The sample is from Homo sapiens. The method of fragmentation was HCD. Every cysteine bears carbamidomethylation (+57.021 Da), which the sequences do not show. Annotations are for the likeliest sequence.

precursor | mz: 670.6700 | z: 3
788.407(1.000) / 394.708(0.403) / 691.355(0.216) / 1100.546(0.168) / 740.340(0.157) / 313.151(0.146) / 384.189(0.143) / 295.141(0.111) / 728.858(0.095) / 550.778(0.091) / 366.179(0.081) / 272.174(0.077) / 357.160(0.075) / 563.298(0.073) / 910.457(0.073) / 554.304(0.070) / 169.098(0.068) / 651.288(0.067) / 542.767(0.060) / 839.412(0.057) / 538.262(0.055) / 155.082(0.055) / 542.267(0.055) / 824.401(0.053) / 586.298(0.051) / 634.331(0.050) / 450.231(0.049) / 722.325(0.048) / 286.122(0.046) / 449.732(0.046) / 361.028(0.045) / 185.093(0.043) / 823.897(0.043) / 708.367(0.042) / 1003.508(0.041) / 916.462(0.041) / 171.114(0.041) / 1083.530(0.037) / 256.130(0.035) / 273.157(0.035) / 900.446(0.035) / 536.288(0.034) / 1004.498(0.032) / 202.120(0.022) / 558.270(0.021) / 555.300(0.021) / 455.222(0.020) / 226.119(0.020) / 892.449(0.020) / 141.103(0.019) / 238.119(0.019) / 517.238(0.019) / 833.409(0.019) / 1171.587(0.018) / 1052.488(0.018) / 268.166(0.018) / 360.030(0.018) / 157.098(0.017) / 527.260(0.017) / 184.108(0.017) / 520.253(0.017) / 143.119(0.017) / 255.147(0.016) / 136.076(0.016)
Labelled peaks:
272.174: y2+ +PR
563.298: y4+ +YQ
634.331: y5+ +A
691.355: y6+ +G
788.407: y7+ +P
394.708: y7++
916.462: y8+ +Q
1003.508: y9+ +S
1100.546: y10+ +P
550.778: y10++
1171.587: y11+ +A
586.298: y11++
728.858: y14++ +PGM
171.114: b2+ +VA
268.166: b3+ +P
554.304: b6+ +ASQ
708.367: b8+ +PG
839.412: b9+ +M
910.457: b10+ +A
255.147: y2-NH3+
1083.530: y10-NH3+
542.267: y10-NH3++
536.288: b6-H2O+
892.449: b10-H2O+
143.119: a2+
141.103: internal-AP-CO
155.082: internal-PG
157.098: internal-PS-CO
169.098: internal-AP
185.093: internal-PS
226.119: internal-QP
238.119: internal-PAS-H2O
256.130: internal-PAS
286.122: internal-PGM
295.141: internal-SQP-H2O
313.151: internal-SQP
357.160: internal-PGMA
384.189: internal-PASQ
538.262: internal-PASQPG
136.076: imm Y
542.767: y10-NH3++ isotope
Leading candidate: VAPASQPGMAPSQPGAYQPR (prob. 0.99)
PTMs: none
Elemental formula: C87H136N26O27S
Error: +4.6 ppm
Bond coverage: 13 of 19
Source protein: Protein TFG (TFG, Q92734)
Residues: 341-360
Neutral mass: 2008.988 Da